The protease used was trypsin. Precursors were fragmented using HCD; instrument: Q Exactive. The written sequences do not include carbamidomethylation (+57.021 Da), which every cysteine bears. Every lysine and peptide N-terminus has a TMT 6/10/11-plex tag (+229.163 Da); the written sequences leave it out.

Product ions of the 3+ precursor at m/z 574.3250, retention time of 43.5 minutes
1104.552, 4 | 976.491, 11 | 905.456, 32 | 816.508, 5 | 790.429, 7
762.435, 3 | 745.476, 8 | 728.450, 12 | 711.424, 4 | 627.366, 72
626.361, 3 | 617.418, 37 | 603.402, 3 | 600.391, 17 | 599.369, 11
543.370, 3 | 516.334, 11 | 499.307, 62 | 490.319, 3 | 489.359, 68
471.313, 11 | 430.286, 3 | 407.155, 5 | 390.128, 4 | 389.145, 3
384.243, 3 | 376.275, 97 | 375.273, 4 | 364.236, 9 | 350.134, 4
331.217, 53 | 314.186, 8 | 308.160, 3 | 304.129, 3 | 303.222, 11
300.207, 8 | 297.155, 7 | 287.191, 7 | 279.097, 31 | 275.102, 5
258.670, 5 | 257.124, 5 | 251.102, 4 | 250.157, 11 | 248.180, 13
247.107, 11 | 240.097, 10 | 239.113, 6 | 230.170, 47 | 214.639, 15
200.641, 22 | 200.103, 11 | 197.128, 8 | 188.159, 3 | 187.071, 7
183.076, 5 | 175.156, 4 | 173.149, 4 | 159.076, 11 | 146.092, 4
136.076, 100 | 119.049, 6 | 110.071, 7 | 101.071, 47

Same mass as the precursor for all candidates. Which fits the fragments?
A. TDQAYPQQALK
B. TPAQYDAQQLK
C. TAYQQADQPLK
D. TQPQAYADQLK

B

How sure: 0.99
Fragment ions: {"101.071": "immonium Q", "136.076": "immonium Y", "159.076": "internal-DA-CO", "187.071": "internal-DA", "200.103": "internal-AQ", "230.170": "whole tag", "251.102": "internal-YD-CO", "257.124": "internal-QQ", "279.097": "internal-YD", "297.155": "internal-PAQ", "303.222": "a1", "331.217": "b1", "350.134": "internal-YDA", "376.275": "y1", "407.155": "internal-QYD", "471.313": "a3", "489.359": "y2", "499.307": "b3", "599.369": "a4", "600.391": "y3-NH3", "617.418": "y3", "627.366": "b4", "728.450": "y4-NH3", "745.476": "y4", "762.435": "a5", "790.429": "b5", "816.508": "y5", "905.456": "b6", "976.491": "b7", "1104.552": "b8"}